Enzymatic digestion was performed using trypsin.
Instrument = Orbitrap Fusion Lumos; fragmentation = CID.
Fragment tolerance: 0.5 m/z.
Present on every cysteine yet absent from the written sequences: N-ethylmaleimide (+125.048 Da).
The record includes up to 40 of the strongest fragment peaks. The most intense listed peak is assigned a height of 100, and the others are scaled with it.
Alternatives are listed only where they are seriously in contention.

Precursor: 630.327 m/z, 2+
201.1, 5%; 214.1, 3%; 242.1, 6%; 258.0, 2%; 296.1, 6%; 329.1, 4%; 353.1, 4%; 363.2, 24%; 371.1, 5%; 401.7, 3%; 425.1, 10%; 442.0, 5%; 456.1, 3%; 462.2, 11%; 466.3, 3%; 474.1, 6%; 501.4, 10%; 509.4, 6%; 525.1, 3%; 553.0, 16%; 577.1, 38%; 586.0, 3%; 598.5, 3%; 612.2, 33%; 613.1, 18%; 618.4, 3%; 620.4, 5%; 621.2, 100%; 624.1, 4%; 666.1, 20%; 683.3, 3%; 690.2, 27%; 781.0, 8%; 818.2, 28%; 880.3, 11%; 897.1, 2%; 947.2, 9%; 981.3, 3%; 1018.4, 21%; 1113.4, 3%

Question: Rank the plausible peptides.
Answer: QLAEQIDVTDK (confidence 0.99)

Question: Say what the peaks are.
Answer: 621.2 prec-H2O 2+, 577.1 y5, 818.2 y7, 690.2 y6, 363.2 y3, 1018.4 y9, 666.1 b6-NH3, 553.0 b5-NH3, 462.2 y4, 880.3 b8-NH3, 425.1 b4-NH3, 947.2 y8, 781.0 b7-NH3, 474.1 y8 2+, 296.1 b3-NH3, 242.1 b2, 442.0 b4, 981.3 b9-NH3, 214.1 a2, 683.3 b6

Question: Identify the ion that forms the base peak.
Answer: That's prec-H2O 2+ at m/z 621.2, in other words the whole peptide after loss of water.

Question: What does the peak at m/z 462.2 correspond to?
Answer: The ion at m/z 462.2 is y4, corresponding to the last 4 residues (VTDK), charge 1+.